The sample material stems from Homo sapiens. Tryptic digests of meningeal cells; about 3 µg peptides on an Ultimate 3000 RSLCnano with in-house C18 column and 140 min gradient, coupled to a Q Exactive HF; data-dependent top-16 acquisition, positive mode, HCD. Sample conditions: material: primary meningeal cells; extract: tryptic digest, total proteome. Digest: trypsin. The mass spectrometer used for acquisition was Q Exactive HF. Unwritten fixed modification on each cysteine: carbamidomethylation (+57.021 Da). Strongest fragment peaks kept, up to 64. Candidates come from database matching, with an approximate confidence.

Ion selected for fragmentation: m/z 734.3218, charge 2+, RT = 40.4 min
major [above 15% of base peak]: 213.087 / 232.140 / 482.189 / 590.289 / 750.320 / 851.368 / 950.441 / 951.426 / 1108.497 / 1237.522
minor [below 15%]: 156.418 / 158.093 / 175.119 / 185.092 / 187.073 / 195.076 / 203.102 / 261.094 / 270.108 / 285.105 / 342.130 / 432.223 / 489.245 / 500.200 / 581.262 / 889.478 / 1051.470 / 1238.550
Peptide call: ETEGTVTCTGAEGR (confidence 99%)
Mass error: -1.2 ppm; Bond coverage: 10 of 13; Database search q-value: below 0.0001; Source protein: Biorientation of chromosomes in cell division protein 1-like 1 (BOD1L1, Q8NFC6); Position in protein: 1722-1735; Taxon: Homo sapiens; Stretches of unproven order: E1-E3, A11-E12
Peaks accounted for:
158.093,y(1)-NH3
175.119,y(1)
187.073,EG internal
203.102,a(2)
213.087,b(2)-H2O
232.140,y(2)
342.130,b(3)-H2O
432.223,y(4)
489.245,y(5)
500.200,b(5)-H2O
590.289,y(6)
750.320,y(7)
851.368,y(8)
950.441,y(9)
1051.470,y(10)
1108.497,y(11)